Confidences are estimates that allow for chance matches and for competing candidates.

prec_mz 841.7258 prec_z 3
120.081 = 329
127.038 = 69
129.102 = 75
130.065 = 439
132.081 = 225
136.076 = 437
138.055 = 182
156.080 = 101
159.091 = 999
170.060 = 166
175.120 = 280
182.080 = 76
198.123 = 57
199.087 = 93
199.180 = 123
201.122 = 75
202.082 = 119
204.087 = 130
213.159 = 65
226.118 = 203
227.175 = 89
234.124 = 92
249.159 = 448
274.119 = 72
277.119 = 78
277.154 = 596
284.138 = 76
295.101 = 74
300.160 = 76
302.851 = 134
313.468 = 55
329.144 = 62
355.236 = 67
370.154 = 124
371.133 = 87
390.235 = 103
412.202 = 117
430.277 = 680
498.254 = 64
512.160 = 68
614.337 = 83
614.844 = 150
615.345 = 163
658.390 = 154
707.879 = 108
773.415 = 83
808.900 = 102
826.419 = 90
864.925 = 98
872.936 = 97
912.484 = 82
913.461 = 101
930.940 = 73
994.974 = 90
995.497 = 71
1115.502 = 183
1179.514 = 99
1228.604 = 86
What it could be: {"WSNFEDQSDADWLRDIDLAAR": "99%"}
Mods: none | Matched intensity: 39% | Bond coverage: 10 of 20 | Observed mass: 2522.156 Da
Explained peaks:
175.120 y1 +R
430.277 y4 +LAA
658.390 y6 +ID
773.415 y7 +D
614.844 y10²⁺ +WLR
707.879 y12²⁺ +AD
808.900 y14²⁺ +SD
872.936 y15²⁺ +Q
994.974 y17²⁺ +ED
274.119 b2 +WS
912.484 y8-NH3
370.154 b3-H2O
371.133 b3-NH3
120.081 imm(F)
159.091 imm(W)
615.345 y10²⁺ iso1

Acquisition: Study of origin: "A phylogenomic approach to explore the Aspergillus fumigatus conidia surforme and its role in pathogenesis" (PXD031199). Conditions of this sample: material: conidial surface peptides (trypsin shaving); medium: potato dextrose agar. Proteins were subjected to digestion with trypsin. Measurements were performed with Q Exactive HF as the instrument.